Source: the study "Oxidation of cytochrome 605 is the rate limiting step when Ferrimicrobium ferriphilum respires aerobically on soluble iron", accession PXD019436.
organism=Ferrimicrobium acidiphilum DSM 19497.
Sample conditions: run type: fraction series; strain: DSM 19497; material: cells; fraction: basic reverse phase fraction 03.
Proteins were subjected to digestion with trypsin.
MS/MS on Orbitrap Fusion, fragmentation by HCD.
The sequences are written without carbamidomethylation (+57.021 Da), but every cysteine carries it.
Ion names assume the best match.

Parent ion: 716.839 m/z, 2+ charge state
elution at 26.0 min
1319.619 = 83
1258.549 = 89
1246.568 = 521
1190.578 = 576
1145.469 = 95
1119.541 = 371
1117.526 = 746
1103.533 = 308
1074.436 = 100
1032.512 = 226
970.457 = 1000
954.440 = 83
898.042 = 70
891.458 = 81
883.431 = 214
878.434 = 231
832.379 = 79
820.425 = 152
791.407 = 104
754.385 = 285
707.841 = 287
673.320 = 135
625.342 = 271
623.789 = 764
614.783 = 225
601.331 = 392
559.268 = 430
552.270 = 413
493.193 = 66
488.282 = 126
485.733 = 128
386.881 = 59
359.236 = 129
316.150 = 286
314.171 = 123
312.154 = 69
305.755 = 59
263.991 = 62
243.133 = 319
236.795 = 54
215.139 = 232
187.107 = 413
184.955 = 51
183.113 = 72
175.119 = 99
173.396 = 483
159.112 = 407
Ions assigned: a2 (159.112), y1 (175.119), b2 (187.107), int(EAL) (314.171), b3 (316.150), y3 (359.236), y8^2 (485.733), y4 (488.282), int(EFSE) (493.193), y9^2 (559.268), y10-H2O^2 (614.783), y10^2 (623.789), y5 (625.342), y11^2 (673.320), precursor-H2O^2 (707.841), y6 (754.385), y7 (883.431), y8 (970.457), b9 (1074.436), y9 (1117.526), b10 (1145.469), y10 (1246.568), b11 (1258.549)
Best candidate: SVEFSEEHEALR [99%]
PTMs: none | Elemental formula: C61H93N17O23 | Matched intensity: 60% | Cleavages seen: 11 of 11 | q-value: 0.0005 | Protein's organism: Ferrimicrobium acidiphilum | Measured neutral mass: 1431.663 Da | Order taken from the database: none